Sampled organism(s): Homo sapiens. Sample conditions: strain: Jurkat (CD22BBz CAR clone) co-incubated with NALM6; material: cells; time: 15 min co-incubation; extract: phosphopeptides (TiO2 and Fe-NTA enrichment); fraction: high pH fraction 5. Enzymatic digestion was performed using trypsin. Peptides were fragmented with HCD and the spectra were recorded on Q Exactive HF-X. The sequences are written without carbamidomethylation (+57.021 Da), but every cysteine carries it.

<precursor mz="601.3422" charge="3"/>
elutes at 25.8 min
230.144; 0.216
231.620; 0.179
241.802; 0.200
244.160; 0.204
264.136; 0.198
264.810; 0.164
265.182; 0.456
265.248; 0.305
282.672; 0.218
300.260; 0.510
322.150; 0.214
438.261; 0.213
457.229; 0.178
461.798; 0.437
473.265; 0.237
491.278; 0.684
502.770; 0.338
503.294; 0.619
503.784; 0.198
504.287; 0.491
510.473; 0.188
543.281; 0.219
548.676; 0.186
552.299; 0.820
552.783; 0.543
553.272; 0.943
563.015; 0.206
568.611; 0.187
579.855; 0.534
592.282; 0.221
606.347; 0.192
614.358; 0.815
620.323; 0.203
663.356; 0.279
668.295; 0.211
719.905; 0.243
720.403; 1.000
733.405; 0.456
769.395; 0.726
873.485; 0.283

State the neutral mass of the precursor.
Result 1801.005 Da; calc: (m/z − 1.00728) × 3.

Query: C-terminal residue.
K (lysine).

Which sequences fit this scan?
K(+4)K(+4)PDS(ph)PPK(+4)VLEPENK(+4)
Confidence: 0.99
Also possible: n/a

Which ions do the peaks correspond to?
720.40 is y(13)-H3PO4++, 769.40 is y(13)++, 491.28 is y(4), 579.86 is y(10)++, 265.18 is y(2), 733.41 is y(6), 265.25 is b(2), 663.36 is y(11)++, 473.27 is y(4)-H2O, 620.32 is y(5)

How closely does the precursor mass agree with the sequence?
The computed m/z is 601.3432; the error is therefore -1.7 ppm.

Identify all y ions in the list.
y2, y4, y5, y6, y10, y11 and y13.

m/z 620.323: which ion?
That's y(5) at m/z 620.323, in other words the last 5 residues (EPENK), charge 1+.